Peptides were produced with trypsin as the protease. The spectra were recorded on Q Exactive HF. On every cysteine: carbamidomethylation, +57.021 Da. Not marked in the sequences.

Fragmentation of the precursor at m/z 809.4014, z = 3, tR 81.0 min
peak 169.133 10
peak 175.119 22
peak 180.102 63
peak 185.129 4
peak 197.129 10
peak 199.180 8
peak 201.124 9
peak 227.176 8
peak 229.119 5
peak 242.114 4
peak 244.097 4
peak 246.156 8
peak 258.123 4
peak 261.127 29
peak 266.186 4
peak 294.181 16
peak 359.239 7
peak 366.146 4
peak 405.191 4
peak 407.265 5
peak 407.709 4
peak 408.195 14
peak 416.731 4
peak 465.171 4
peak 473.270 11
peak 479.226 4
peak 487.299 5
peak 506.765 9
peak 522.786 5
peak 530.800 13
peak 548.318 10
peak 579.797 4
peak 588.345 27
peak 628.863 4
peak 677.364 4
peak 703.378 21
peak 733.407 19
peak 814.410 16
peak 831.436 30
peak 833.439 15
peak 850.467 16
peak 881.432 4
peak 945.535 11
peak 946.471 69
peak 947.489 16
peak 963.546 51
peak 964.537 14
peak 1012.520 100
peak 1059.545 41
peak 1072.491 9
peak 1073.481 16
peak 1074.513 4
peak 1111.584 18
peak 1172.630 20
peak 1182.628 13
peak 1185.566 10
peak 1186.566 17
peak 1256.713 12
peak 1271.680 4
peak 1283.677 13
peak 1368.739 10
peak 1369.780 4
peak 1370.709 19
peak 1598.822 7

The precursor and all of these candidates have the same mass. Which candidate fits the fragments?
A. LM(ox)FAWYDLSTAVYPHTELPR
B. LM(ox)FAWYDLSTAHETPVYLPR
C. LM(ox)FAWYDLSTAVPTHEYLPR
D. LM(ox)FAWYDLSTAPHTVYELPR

C, that is, LM(ox)FAWYDLSTAVPTHEYLPR. In terms of matched b and y ions, the counts are 12 for A, 11 for B, 16 for C and 11 for D.

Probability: 99%
Matched peaks: 175.12 y1+ +R; 548.32 y4+ +YLP; 677.36 y5+ +E; 814.41 y6+ +H; 407.71 y6++; 1012.52 y8+ +PT; 506.77 y8++; 1111.58 y9+ +V; 1182.63 y10+ +A; 1283.68 y11+ +T; 1370.71 y12+ +S; 1598.82 y14+ +DL; 881.43 y15++ +Y; 261.13 b2+ +LM(ox); 408.20 b3+ +F; 479.23 b4+ +A; 197.13 b2-CH4SO+; 366.15 int. M(ox)FA; 405.19 int. FAW